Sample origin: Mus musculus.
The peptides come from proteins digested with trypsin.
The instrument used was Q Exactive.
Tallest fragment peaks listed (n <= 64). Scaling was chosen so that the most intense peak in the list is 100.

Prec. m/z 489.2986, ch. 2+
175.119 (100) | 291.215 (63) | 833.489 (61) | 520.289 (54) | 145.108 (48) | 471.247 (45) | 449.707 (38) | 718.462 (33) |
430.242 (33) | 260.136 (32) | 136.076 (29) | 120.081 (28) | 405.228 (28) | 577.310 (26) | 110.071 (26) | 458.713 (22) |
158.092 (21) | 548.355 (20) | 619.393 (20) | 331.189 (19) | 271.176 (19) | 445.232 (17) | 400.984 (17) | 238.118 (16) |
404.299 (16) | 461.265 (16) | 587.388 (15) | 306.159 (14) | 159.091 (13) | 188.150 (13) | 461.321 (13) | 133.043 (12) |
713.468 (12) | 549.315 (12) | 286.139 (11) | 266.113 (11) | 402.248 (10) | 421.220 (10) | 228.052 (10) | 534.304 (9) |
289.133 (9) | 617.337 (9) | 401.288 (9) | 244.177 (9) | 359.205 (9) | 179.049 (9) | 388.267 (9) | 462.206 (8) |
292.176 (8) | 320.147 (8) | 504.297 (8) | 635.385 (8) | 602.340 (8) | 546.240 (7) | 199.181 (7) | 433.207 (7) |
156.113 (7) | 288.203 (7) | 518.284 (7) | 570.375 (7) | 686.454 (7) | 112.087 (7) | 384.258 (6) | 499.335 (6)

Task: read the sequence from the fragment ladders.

The precursor has m/z 489.2986 and charge 2+, which gives a neutral mass of 976.583 Da.

y-ion ladder, read starting at the C-terminus, from H2O plus a proton (19.018):
y1 175.119: +156.101 = R
y2 288.203: +113.084 = L/I
y3 401.288: +113.085 = L/I
y4 548.355: +147.067 = F
y5 619.393: +71.038 = A
y6 718.462: +99.069 = V
Gap between the last y ion and the whole peptide (MH+): 259.13 = D with the terminal +144.10

Start at 1.007 (a proton) and follow the b series from the N-terminus:
b1 260.136: +259.129 = D with the terminal +144.10
b2 359.205: +99.069 = V
b3 430.242: +71.037 = A
b4 577.310: +147.068 = F
From the last b ion up to MH+ less water: 382.27 = an open gap

We match the spectrum to (+144.10)-DVAFLLR, calculated mass 976.583 Da. The masses do not tell L from I, so that choice is not read from the ladders.

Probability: 0.99
Fragment ions:
| m/z | ion |
|---|---|
| 112.087 | immonium R-NH3 |
| 120.081 | immonium F |
| 145.108 | whole tag |
| 158.092 | y1-NH3+ |
| 175.119 | y1+ |
| 260.136 | b1+ |
| 271.176 | y2-NH3+ |
| 288.203 | y2+ |
| 359.205 | b2+ |
| 384.258 | y3-NH3+ |
| 401.288 | y3+ |
| 402.248 | a3+ |
| 430.242 | b3+ |
| 548.355 | y4+ |
| 549.315 | a4+ |
| 577.310 | b4+ |
| 619.393 | y5+ |
| 718.462 | y6+ |